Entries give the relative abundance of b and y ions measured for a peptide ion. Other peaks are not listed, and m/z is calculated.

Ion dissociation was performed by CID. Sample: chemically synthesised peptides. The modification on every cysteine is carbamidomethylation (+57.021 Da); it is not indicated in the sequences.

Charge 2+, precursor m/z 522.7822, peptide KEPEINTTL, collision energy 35
mz 233.150 intens 151 "y2"
mz 258.145 intens 60 "b2"
mz 299.166 intens 9 "b5(2+)"
mz 334.197 intens 70 "y3"
mz 355.198 intens 9 "b3"
mz 356.187 intens 9 "b6(2+)"
mz 406.711 intens 39 "b7(2+)"
mz 448.240 intens 999 "y4"
mz 457.235 intens 530 "b8(2+)"
mz 484.240 intens 90 "b4"
mz 561.324 intens 71 "y5"
mz 597.324 intens 475 "b5"
mz 690.367 intens 11 "y6"
mz 711.367 intens 141 "b6"
mz 787.420 intens 379 "y7"
mz 812.415 intens 232 "b7"
mz 913.463 intens 391 "b8"

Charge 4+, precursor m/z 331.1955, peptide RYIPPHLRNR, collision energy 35
mz 175.119 intens 23 "y1"
mz 217.132 intens 7 "b3(2+)"
mz 223.135 intens 2 "y3(2+)"
mz 232.474 intens 8 "y5(3+)"
mz 255.478 intens 1 "b6(3+)"
mz 264.824 intens 6 "y6(3+)"
mz 265.658 intens 26 "b4(2+)"
mz 279.677 intens 30 "y4(2+)"
mz 289.162 intens 6 "y2"
mz 293.173 intens 6 "b7(3+)"
mz 297.175 intens 736 "y7(3+)"
mz 314.184 intens 6 "b5(2+)"
mz 320.172 intens 372 "b2"
mz 345.207 intens 8 "b8(3+)"
mz 348.207 intens 104 "y5(2+)"
mz 383.221 intens 17 "b9(3+)"
mz 389.224 intens 10 "y9(3+)"
mz 396.733 intens 993 "y6(2+)"
mz 433.256 intens 525 "b3"
mz 445.259 intens 999 "y7(2+)"
mz 445.263 intens 999 "y3"
mz 501.801 intens 8 "y8(2+)"
mz 517.306 intens 1 "b8(2+)"
mz 530.309 intens 1 "b4"
mz 558.347 intens 2 "y4"
mz 574.328 intens 1 "b9(2+)"
mz 583.333 intens 1 "y9(2+)"
mz 627.361 intens 1 "b5"
mz 695.406 intens 1 "y5"
mz 792.459 intens 1 "y6"

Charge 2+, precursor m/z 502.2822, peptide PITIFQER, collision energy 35
mz 175.119 intens 15 "y1"
mz 211.144 intens 206 "b2"
mz 290.148 intens 1 "y4(2+)"
mz 304.162 intens 27 "y2"
mz 312.192 intens 133 "b3"
mz 346.690 intens 2 "y5(2+)"
mz 397.214 intens 37 "y6(2+)"
mz 425.276 intens 59 "b4"
mz 432.220 intens 85 "y3"
mz 453.756 intens 6 "y7(2+)"
mz 572.344 intens 20 "b5"
mz 579.289 intens 339 "y4"
mz 692.373 intens 194 "y5"
mz 700.403 intens 12 "b6"
mz 793.420 intens 999 "y6"
mz 829.445 intens 11 "b7"
mz 906.504 intens 48 "y7"

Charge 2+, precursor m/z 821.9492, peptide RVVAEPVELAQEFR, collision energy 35
mz 256.177 intens 7 "b2"
mz 322.187 intens 345 "y2"
mz 355.245 intens 32 "b3"
mz 376.227 intens 11 "b7(2+)"
mz 426.282 intens 83 "b4"
mz 440.748 intens 16 "b8(2+)"
mz 451.230 intens 17 "y3"
mz 496.264 intens 14 "y8(2+)"
mz 497.290 intens 22 "b9(2+)"
mz 532.809 intens 13 "b10(2+)"
mz 555.325 intens 536 "b5"
mz 579.289 intens 34 "y4"
mz 596.838 intens 8 "b11(2+)"
mz 609.312 intens 8 "y10(2+)"
mz 644.830 intens 8 "y11(2+)"
mz 650.326 intens 59 "y5"
mz 652.378 intens 17 "b6"
mz 661.359 intens 39 "b12(2+)"
mz 694.364 intens 9 "y12(2+)"
mz 743.899 intens 10 "y13(2+)"
mz 751.446 intens 91 "b7"
mz 763.410 intens 368 "y6"
mz 880.489 intens 412 "b8"
mz 892.452 intens 34 "y7"
mz 991.521 intens 22 "y8"
mz 993.573 intens 138 "b9"
mz 1064.610 intens 163 "b10"
mz 1088.573 intens 999 "y9"
mz 1192.668 intens 115 "b11"
mz 1217.616 intens 65 "y10"
mz 1288.653 intens 92 "y11"
mz 1321.711 intens 586 "b12"
mz 1387.722 intens 131 "y12"
mz 1468.779 intens 95 "b13"
mz 1486.790 intens 166 "y13"

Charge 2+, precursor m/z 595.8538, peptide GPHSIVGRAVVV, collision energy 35
mz 217.155 intens 51 "y2"
mz 292.140 intens 34 "b3"
mz 296.166 intens 3 "b6(2+)"
mz 300.695 intens 3 "y6(2+)"
mz 316.223 intens 9 "y3"
mz 350.229 intens 32 "y7(2+)"
mz 379.172 intens 21 "b4"
mz 387.260 intens 17 "y4"
mz 402.727 intens 29 "b8(2+)"
mz 438.246 intens 98 "b9(2+)"
mz 450.287 intens 16 "y9(2+)"
mz 487.780 intens 436 "b10(2+)"
mz 492.257 intens 71 "b5"
mz 518.817 intens 450 "y10(2+)"
mz 537.314 intens 999 "b11(2+)"
mz 543.361 intens 68 "y5"
mz 567.343 intens 160 "y11(2+)"
mz 591.325 intens 5 "b6"
mz 600.383 intens 17 "y6"
mz 648.346 intens 17 "b7"
mz 699.451 intens 139 "y7"
mz 804.448 intens 23 "b8"
mz 812.535 intens 23 "y8"
mz 875.485 intens 26 "b9"
mz 899.567 intens 77 "y9"
mz 974.553 intens 134 "b10"
mz 1036.626 intens 5 "y10"
mz 1073.621 intens 16 "b11"

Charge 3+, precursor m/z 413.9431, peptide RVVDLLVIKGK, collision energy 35
mz 128.592 intens 1 "b2(2+)"
mz 147.113 intens 10 "y1"
mz 204.134 intens 67 "y2"
mz 223.160 intens 37 "y4(2+)"
mz 256.177 intens 8 "b2"
mz 272.694 intens 305 "y5(2+)"
mz 292.182 intens 18 "b5(2+)"
mz 329.237 intens 188 "y6(2+)"
mz 332.229 intens 131 "y3"
mz 348.724 intens 81 "b6(2+)"
mz 355.245 intens 11 "b3"
mz 385.779 intens 373 "y7(2+)"
mz 398.258 intens 68 "b7(2+)"
mz 443.292 intens 5 "y8(2+)"
mz 445.313 intens 774 "y4"
mz 454.800 intens 13 "b8(2+)"
mz 470.272 intens 420 "b4"
mz 542.360 intens 5 "y10(2+)"
mz 544.382 intens 999 "y5"
mz 547.358 intens 24 "b10(2+)"
mz 583.356 intens 947 "b5"
mz 657.466 intens 82 "y6"
mz 696.440 intens 564 "b6"
mz 770.550 intens 1 "y7"
mz 795.509 intens 70 "b7"
mz 908.593 intens 19 "b8"
mz 984.645 intens 1 "y9"

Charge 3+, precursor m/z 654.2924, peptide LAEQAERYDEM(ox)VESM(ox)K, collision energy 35
mz 185.128 intens 17 "b2"
mz 294.148 intens 14 "y2"
mz 305.149 intens 8 "y5(2+)"
mz 314.171 intens 41 "b3"
mz 381.180 intens 108 "y3"
mz 399.709 intens 42 "b7(2+)"
mz 442.230 intens 67 "b4"
mz 443.188 intens 28 "y7(2+)"
mz 481.241 intens 66 "b8(2+)"
mz 510.223 intens 175 "y4"
mz 513.267 intens 56 "b5"
mz 538.754 intens 125 "b9(2+)"
mz 582.233 intens 27 "y9(2+)"
mz 603.275 intens 117 "b10(2+)"
mz 609.291 intens 176 "y5"
mz 642.309 intens 122 "b6"
mz 660.284 intens 53 "y10(2+)"
mz 676.793 intens 212 "b11(2+)"
mz 724.805 intens 323 "y11(2+)"
mz 726.327 intens 161 "b12(2+)"
mz 756.327 intens 103 "y6"
mz 760.324 intens 386 "y12(2+)"
mz 790.849 intens 144 "b13(2+)"
mz 798.410 intens 43 "b7"
mz 824.353 intens 406 "y13(2+)"
mz 834.365 intens 41 "b14(2+)"
mz 885.369 intens 82 "y7"
mz 888.874 intens 999 "y14(2+)"
mz 907.882 intens 36 "b15(2+)"
mz 924.393 intens 320 "y15(2+)"
mz 961.474 intens 27 "b8"
mz 1000.396 intens 36 "y8"
mz 1076.501 intens 30 "b9"
mz 1163.459 intens 16 "y9"
mz 1205.543 intens 22 "b10"

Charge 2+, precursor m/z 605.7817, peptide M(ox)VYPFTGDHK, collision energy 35
mz 247.111 intens 182 "b2"
mz 279.138 intens 13 "y5(2+)"
mz 284.172 intens 78 "y2"
mz 352.672 intens 4 "y6(2+)"
mz 399.199 intens 10 "y3"
mz 401.198 intens 21 "y7(2+)"
mz 410.174 intens 602 "b3"
mz 456.220 intens 42 "y4"
mz 482.730 intens 101 "y8(2+)"
mz 507.227 intens 12 "b4"
mz 532.729 intens 28 "b9(2+)"
mz 557.268 intens 79 "y5"
mz 654.296 intens 22 "b5"
mz 704.336 intens 39 "y6"
mz 755.343 intens 17 "b6"
mz 801.389 intens 999 "y7"
mz 812.365 intens 12 "b7"
mz 927.392 intens 55 "b8"
mz 964.452 intens 413 "y8"
mz 1063.521 intens 29 "y9"
mz 1064.451 intens 41 "b9"

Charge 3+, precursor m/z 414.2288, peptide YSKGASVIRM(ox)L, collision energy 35
mz 132.102 intens 13 "y1"
mz 218.123 intens 6 "y3(2+)"
mz 218.613 intens 6 "b4(2+)"
mz 254.132 intens 7 "b5(2+)"
mz 274.665 intens 464 "y4(2+)"
mz 279.137 intens 35 "y2"
mz 297.648 intens 66 "b6(2+)"
mz 324.199 intens 468 "y5(2+)"
mz 347.182 intens 219 "b7(2+)"
mz 367.715 intens 33 "y6(2+)"
mz 379.198 intens 50 "b3"
mz 403.724 intens 151 "b8(2+)"
mz 435.238 intens 565 "y3"
mz 436.219 intens 117 "b4"
mz 481.775 intens 76 "b9(2+)"
mz 495.792 intens 89 "y9(2+)"
mz 507.256 intens 69 "b5"
mz 539.308 intens 137 "y10(2+)"
mz 548.323 intens 999 "y4"
mz 555.292 intens 325 "b10(2+)"
mz 594.288 intens 214 "b6"
mz 647.391 intens 48 "y5"
mz 693.357 intens 369 "b7"
mz 734.423 intens 3 "y6"
mz 806.441 intens 2 "b8"
mz 862.482 intens 2 "y8"
mz 962.542 intens 1 "b9"

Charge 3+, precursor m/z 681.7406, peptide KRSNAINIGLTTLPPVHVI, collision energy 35
mz 231.170 intens 4 "y2"
mz 234.152 intens 1 "y4(2+)"
mz 279.161 intens 7 "b5(2+)"
mz 285.203 intens 11 "b2"
mz 331.205 intens 30 "y6(2+)"
mz 368.229 intens 17 "y3"
mz 372.235 intens 1 "b3"
mz 392.725 intens 17 "b7(2+)"
mz 438.271 intens 9 "y8(2+)"
mz 449.267 intens 44 "b8(2+)"
mz 467.298 intens 6 "y4"
mz 477.778 intens 52 "b9(2+)"
mz 486.278 intens 17 "b4"
mz 534.320 intens 95 "b10(2+)"
mz 545.337 intens 11 "y10(2+)"
mz 557.315 intens 24 "b5"
mz 564.350 intens 39 "y5"
mz 584.844 intens 109 "b11(2+)"
mz 630.390 intens 17 "y12(2+)"
mz 635.367 intens 287 "b12(2+)"
mz 661.403 intens 999 "y6"
mz 670.399 intens 129 "b6"
mz 687.411 intens 3 "y13(2+)"
mz 691.909 intens 663 "b13(2+)"
mz 740.436 intens 47 "b14(2+)"
mz 774.487 intens 113 "y7"
mz 779.472 intens 6 "y15(2+)"
mz 784.442 intens 60 "b7"
mz 788.962 intens 9 "b15(2+)"
mz 836.493 intens 12 "y16(2+)"
mz 838.496 intens 75 "b16(2+)"
mz 875.535 intens 99 "y8"
mz 897.526 intens 56 "b8"
mz 907.026 intens 30 "b17(2+)"
mz 954.548 intens 24 "b9"
mz 956.560 intens 117 "b18(2+)"
mz 976.583 intens 80 "y9"
mz 1067.632 intens 26 "b10"
mz 1089.667 intens 13 "y10"
mz 1146.688 intens 24 "y11"
mz 1168.680 intens 4 "b11"
mz 1259.772 intens 1 "y12"
mz 1269.727 intens 3 "b12"
mz 1373.815 intens 2 "y13"
mz 1382.811 intens 10 "b13"

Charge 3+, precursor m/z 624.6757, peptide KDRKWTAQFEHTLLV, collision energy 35
mz 231.170 intens 77 "y2"
mz 244.129 intens 9 "b2"
mz 344.254 intens 7 "y3"
mz 356.205 intens 3 "y6(2+)"
mz 400.230 intens 2 "b3"
mz 408.230 intens 14 "b6(2+)"
mz 445.302 intens 17 "y4"
mz 507.778 intens 48 "b8(2+)"
mz 528.325 intens 28 "b4"
mz 529.287 intens 15 "y9(2+)"
mz 579.811 intens 271 "y10(2+)"
mz 581.312 intens 45 "b9(2+)"
mz 582.361 intens 31 "y5"
mz 645.833 intens 25 "b10(2+)"
mz 711.404 intens 9 "y6"
mz 714.363 intens 146 "b11(2+)"
mz 714.405 intens 146 "b5"
mz 736.898 intens 5 "y12(2+)"
mz 764.886 intens 205 "b12(2+)"
mz 814.949 intens 57 "y13(2+)"
mz 815.452 intens 36 "b6"
mz 821.428 intens 999 "b13(2+)"
mz 858.472 intens 13 "y7"
mz 872.462 intens 45 "y14(2+)"
mz 877.970 intens 345 "b14(2+)"
mz 886.489 intens 11 "b7"
mz 986.531 intens 5 "y8"
mz 1014.548 intens 2 "b8"
mz 1057.568 intens 4 "y9"
mz 1158.615 intens 2 "y10"
mz 1161.616 intens 1 "b9"
mz 1290.659 intens 1 "b10"
mz 1344.695 intens 1 "y11"

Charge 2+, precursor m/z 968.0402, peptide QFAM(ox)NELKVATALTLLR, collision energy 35
mz 276.134 intens 4 "b2"
mz 288.203 intens 21 "y2"
mz 347.171 intens 27 "b3"
mz 401.287 intens 67 "y3"
mz 479.308 intens 20 "y9(2+)"
mz 502.335 intens 199 "y4"
mz 539.273 intens 163 "b9(2+)"
mz 543.356 intens 13 "y10(2+)"
mz 608.250 intens 16 "b5"
mz 615.419 intens 202 "y5"
mz 664.419 intens 41 "y12(2+)"
mz 686.456 intens 327 "y6"
mz 717.376 intens 52 "b13(2+)"
mz 721.440 intens 198 "y13(2+)"
mz 737.292 intens 128 "b6"
mz 787.504 intens 330 "y7"
mz 794.958 intens 218 "y14(2+)"
mz 824.442 intens 30 "b15(2+)"
mz 830.477 intens 603 "y15(2+)"
mz 850.376 intens 158 "b7"
mz 858.541 intens 999 "y8"
mz 880.984 intens 85 "b16(2+)"
mz 904.011 intens 105 "y16(2+)"
mz 957.609 intens 628 "y9"
mz 978.471 intens 53 "b8"
mz 1077.540 intens 139 "b9"
mz 1085.704 intens 582 "y10"
mz 1148.577 intens 90 "b10"
mz 1198.788 intens 368 "y11"
mz 1249.625 intens 10 "b11"
mz 1320.662 intens 36 "b12"
mz 1327.831 intens 107 "y12"
mz 1433.746 intens 74 "b13"
mz 1441.874 intens 135 "y13"
mz 1534.793 intens 28 "b14"
mz 1588.909 intens 67 "y14"
mz 1647.877 intens 32 "b15"
mz 1659.946 intens 60 "y15"
mz 1760.962 intens 98 "b16"
mz 1807.015 intens 4 "y16"

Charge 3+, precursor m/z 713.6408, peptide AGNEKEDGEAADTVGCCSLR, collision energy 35
mz 243.109 intens 5 "b3"
mz 268.136 intens 12 "y4(2+)"
mz 288.203 intens 27 "y2"
mz 315.148 intens 2 "b6(2+)"
mz 348.152 intens 19 "y5(2+)"
mz 372.151 intens 18 "b4"
mz 375.235 intens 33 "y3"
mz 376.663 intens 16 "y6(2+)"
mz 401.172 intens 3 "b8(2+)"
mz 426.197 intens 38 "y7(2+)"
mz 465.694 intens 23 "b9(2+)"
mz 476.721 intens 32 "y8(2+)"
mz 500.246 intens 17 "b5"
mz 501.212 intens 76 "b10(2+)"
mz 534.234 intens 22 "y9(2+)"
mz 535.266 intens 97 "y4"
mz 536.731 intens 88 "b11(2+)"
mz 569.753 intens 11 "y10(2+)"
mz 594.244 intens 108 "b12(2+)"
mz 605.271 intens 22 "y11(2+)"
mz 629.289 intens 34 "b6"
mz 644.768 intens 352 "b13(2+)"
mz 694.302 intens 543 "b14(2+)"
mz 695.296 intens 308 "y5"
mz 698.303 intens 17 "y13(2+)"
mz 722.813 intens 20 "b15(2+)"
mz 744.316 intens 20 "b7"
mz 752.318 intens 999 "y6"
mz 801.337 intens 7 "b8"
mz 802.828 intens 102 "b16(2+)"
mz 820.338 intens 6 "y15(2+)"
mz 851.386 intens 156 "y7"
mz 882.844 intens 60 "b17(2+)"
mz 884.385 intens 25 "y16(2+)"
mz 926.360 intens 77 "b18(2+)"
mz 930.380 intens 66 "b9"
mz 948.907 intens 23 "y17(2+)"
mz 952.434 intens 51 "y8"
mz 982.902 intens 140 "b19(2+)"
mz 1001.417 intens 55 "b10"
mz 1005.928 intens 3 "y18(2+)"
mz 1034.439 intens 1 "y19(2+)"
mz 1067.461 intens 59 "y9"
mz 1072.454 intens 62 "b11"
mz 1138.498 intens 10 "y10"
mz 1187.481 intens 27 "b12"
mz 1209.535 intens 3 "y11"
mz 1288.529 intens 18 "b13"
mz 1387.597 intens 5 "b14"
mz 1395.599 intens 1 "y13"
mz 1444.619 intens 4 "b15"
mz 1510.626 intens 1 "y14"
mz 1604.649 intens 1 "b16"

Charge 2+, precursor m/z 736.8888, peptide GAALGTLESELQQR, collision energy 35
mz 303.178 intens 226 "y2"
mz 313.187 intens 82 "b4"
mz 370.208 intens 41 "b5"
mz 431.236 intens 557 "y3"
mz 445.222 intens 3 "y7(2+)"
mz 471.256 intens 60 "b6"
mz 544.320 intens 466 "y4"
mz 552.288 intens 11 "y9(2+)"
mz 580.799 intens 36 "y10(2+)"
mz 584.340 intens 184 "b7"
mz 637.341 intens 379 "y11(2+)"
mz 672.859 intens 133 "y12(2+)"
mz 673.363 intens 366 "y5"
mz 708.378 intens 56 "y13(2+)"
mz 713.383 intens 309 "b8"
mz 760.395 intens 850 "y6"
mz 800.415 intens 142 "b9"
mz 889.437 intens 999 "y7"
mz 929.457 intens 225 "b10"
mz 1002.521 intens 405 "y8"
mz 1042.542 intens 397 "b11"
mz 1103.569 intens 205 "y9"
mz 1160.591 intens 531 "y10"
mz 1170.600 intens 277 "b12"
mz 1273.675 intens 18 "y11"
mz 1298.659 intens 135 "b13"
mz 1344.712 intens 6 "y12"